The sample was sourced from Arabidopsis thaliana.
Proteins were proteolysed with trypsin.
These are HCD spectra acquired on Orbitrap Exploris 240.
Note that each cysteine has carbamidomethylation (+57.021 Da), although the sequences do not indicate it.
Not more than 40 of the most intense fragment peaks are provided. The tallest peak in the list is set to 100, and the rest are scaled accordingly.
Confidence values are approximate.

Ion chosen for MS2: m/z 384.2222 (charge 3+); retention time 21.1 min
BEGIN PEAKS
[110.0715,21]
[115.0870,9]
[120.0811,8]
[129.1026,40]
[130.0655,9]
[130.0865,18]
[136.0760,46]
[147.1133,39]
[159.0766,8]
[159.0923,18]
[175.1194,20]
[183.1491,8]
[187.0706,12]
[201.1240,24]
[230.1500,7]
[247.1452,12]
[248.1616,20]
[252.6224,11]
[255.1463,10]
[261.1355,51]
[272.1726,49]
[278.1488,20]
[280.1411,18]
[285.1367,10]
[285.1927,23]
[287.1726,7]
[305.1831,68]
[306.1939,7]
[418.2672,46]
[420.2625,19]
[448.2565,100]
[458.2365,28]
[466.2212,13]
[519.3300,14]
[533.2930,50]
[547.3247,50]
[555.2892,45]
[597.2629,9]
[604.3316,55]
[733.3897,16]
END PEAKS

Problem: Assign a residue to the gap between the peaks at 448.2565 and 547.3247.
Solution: Taking the difference yields 99.0682, in agreement with valine (V), residue mass 99.0684.

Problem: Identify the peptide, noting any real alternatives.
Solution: KGVYVADIGTK
Probability correct: 99%

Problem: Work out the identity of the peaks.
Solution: 147.1133 y1, 248.1616 y2, 305.1831 y3, 418.2672 y4, 533.2930 y5, 604.3316 y6, 285.1927 b3, 448.2565 b4, 547.3247 b5, 733.3897 b7, 129.1026 y1-H2O, 130.0865 y1-NH3, 230.1500 y2-H2O, 287.1726 y3-H2O, 201.1240 y4-NH3++, 420.2625 a4, 519.3300 a5, 159.0766 internal-GT, 187.0706 internal-AD, 136.0760 immonium Y

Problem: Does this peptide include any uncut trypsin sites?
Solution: 1; cleavage was missed after K1.

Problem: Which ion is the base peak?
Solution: The peak at m/z 448.2565 comes from b4, that is, the first 4 residues (KGVY), charge 1+.